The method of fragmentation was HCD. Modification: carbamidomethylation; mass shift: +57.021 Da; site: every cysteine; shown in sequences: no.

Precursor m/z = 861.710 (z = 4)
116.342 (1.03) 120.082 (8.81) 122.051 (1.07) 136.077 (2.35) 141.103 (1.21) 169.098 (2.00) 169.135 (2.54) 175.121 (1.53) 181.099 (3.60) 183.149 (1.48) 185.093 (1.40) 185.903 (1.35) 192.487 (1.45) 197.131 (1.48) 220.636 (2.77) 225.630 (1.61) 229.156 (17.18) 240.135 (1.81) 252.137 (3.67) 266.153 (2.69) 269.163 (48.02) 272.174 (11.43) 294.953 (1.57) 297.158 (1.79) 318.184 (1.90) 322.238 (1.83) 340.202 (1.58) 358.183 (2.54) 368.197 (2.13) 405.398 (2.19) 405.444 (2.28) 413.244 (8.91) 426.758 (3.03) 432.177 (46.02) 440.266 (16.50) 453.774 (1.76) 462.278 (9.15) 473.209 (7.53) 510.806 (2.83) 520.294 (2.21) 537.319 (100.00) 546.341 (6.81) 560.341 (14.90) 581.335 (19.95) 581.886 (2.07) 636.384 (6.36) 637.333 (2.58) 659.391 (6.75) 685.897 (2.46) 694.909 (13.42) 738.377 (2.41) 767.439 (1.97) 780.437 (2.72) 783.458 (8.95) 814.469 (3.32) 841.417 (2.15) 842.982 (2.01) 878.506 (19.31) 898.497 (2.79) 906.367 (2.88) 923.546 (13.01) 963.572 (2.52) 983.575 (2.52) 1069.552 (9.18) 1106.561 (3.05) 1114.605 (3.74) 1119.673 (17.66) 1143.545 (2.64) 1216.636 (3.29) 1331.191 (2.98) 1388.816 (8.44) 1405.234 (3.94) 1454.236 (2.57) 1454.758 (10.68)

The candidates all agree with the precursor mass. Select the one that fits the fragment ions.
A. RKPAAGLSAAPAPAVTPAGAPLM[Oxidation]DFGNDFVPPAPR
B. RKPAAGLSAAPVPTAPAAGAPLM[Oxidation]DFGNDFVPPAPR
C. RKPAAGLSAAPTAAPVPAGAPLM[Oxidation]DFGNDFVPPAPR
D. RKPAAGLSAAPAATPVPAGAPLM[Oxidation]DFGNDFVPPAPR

Best fit: B
Matched ions (b and y): 21 for A, 24 for B, 21 for C and 21 for D.

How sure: high
What each peak is: 120.082 is immonium F, 141.103 is int(PA-CO), 169.098 is int(PA), 169.135 is int(PV-CO), 175.121 is y(1), 197.131 is int(PV), 220.636 is y(4)^2, 240.135 is int(PAA), 266.153 is int(PPA), 269.163 is y(5)^2, 272.174 is y(2), 297.158 is int(PAAG), 358.183 is int(PLM[Oxidation]), 368.197 is int(PAAGA), 426.758 is b(9)^2, 440.266 is y(4), 462.278 is b(10)^2, 473.209 is int(PLM[Oxidation]D), 510.806 is b(11)^2, 520.294 is y(5)-NH3, 537.319 is y(5), 560.341 is b(12)^2, 636.384 is y(6), 659.391 is b(14)^2, 694.909 is b(15)^2, 783.458 is y(7), 814.469 is b(18)^2, 842.982 is b(19)^2, 878.506 is b(20)^2, 923.546 is b(10), 983.575 is b(22)^2, 1069.552 is y(10), 1114.605 is b(24)^2, 1119.673 is b(12), 1331.191 is b(28)^2, 1388.816 is b(15)